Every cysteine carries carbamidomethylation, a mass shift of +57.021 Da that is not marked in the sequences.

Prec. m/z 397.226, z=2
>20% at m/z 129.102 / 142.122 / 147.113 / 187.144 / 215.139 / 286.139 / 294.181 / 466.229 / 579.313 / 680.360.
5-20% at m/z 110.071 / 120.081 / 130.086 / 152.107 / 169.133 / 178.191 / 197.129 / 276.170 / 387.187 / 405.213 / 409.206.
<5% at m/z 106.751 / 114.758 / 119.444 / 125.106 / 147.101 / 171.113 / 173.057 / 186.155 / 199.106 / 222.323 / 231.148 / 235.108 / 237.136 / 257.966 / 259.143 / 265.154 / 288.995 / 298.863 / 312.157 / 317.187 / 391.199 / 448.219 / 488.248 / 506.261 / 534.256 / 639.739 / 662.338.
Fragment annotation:
y1: 147.113
y2: 294.181
y3: 409.206
y4: 466.229
y5: 579.313
y6: 680.360
b2: 215.139
y1-H2O: 129.102
y1-NH3: 130.086
y2-H2O: 276.170
y3-H2O: 391.199
y4-H2O: 448.219
b2-H2O: 197.129
a2: 187.144
LG internal: 171.113
GD internal: 173.057
LGD internal: 286.139
TLGD internal: 387.187
immonium F: 120.081
Leading candidate: ITLGDFK
Probability: 99%
Next best: nothing close
Elemental formula: C37H60N8O11; Matched intensity: 80%; Cleavages seen: 6 of 6; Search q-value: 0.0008; Precursor neutral mass: 792.437 Da; Order not fixed by the main ion series: none

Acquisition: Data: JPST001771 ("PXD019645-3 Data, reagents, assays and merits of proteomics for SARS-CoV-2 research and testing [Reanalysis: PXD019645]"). Sample details: material: cells. For digestion, trypsin was used. Spectrometer: Orbitrap Fusion Lumos.